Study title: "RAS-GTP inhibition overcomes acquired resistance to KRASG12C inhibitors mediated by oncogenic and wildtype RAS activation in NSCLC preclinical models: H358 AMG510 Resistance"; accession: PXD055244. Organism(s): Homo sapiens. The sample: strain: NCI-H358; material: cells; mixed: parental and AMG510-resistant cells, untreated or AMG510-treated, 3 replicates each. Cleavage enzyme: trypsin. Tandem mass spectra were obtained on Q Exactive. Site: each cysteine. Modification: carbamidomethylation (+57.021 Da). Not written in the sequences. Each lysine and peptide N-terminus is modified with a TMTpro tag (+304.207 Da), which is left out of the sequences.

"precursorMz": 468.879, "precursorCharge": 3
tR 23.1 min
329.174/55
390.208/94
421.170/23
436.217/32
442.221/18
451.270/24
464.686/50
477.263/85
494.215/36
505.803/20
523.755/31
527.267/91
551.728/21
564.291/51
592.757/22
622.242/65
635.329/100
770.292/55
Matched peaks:
- 390.21: y3
- 421.17: y6^2
- 436.22: precursor-H3PO4^3
- 464.69: y7^2
- 477.26: b2
- 527.27: y4
- 551.73: b7^2
- 564.29: b3
- 635.33: b4
- 770.29: y5
Candidates, best first:
1. GDSAY[+79.9663]HSQR, probability 99%
Elemental formula: C49[13C]7H87N16[15N]2O22P; Calculated monoisotopic mass: 1403.6155 Da; Bonds covered: 6 of 8; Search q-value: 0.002; Taxon: Homo sapiens